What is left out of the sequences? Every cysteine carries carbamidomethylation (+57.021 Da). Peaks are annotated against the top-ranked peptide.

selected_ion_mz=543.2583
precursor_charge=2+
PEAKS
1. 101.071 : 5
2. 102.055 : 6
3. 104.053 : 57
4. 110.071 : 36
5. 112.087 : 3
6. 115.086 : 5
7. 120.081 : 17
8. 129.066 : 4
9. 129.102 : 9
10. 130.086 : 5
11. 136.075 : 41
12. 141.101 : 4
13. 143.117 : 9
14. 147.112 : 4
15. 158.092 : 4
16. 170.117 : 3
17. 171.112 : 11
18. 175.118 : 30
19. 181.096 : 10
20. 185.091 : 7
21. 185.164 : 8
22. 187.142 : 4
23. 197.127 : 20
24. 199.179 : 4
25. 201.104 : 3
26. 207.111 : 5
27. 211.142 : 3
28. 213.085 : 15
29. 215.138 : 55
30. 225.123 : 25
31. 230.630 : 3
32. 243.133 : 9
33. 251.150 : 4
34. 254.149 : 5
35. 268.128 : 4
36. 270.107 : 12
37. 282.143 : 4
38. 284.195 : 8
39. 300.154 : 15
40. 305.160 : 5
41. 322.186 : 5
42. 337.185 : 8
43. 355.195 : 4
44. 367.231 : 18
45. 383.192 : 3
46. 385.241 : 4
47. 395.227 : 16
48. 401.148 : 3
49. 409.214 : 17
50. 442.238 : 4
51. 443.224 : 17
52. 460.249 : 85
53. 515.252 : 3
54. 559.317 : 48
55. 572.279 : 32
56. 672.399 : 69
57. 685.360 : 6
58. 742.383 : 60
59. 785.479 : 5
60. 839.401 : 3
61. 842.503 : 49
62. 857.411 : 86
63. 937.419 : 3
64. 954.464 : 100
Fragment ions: [(104.053, "imm. M"), (112.087, "imm. R-NH3"), (120.081, "imm. F"), (136.075, "imm. Y"), (143.117, "GL-CO internal"), (158.092, "y1-NH3"), (171.112, "GL internal"), (175.118, "y1"), (185.091, "PN(+0.98)-CO internal"), (201.104, "a2"), (213.085, "PN(+0.98) internal"), (270.107, "PN(+0.98)G internal"), (305.160, "y2-NH3"), (322.186, "y2"), (383.192, "PN(+0.98)GL internal"), (401.148, "b4"), (409.214, "y3"), (572.279, "y4"), (685.360, "y5"), (742.383, "y6"), (839.401, "y7-H2O"), (857.411, "y7"), (954.464, "y8")]
Leading candidate: MPN(+0.98)GLYSFR - firm
PTMs: deamidation on N3; Precursor mass error: +0.8 ppm; Explained intensity: 47%

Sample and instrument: Proteins were cut into peptides with trypsin. Which instrument? Q Exactive. Note that fragments of known charge are reported as if singly charged.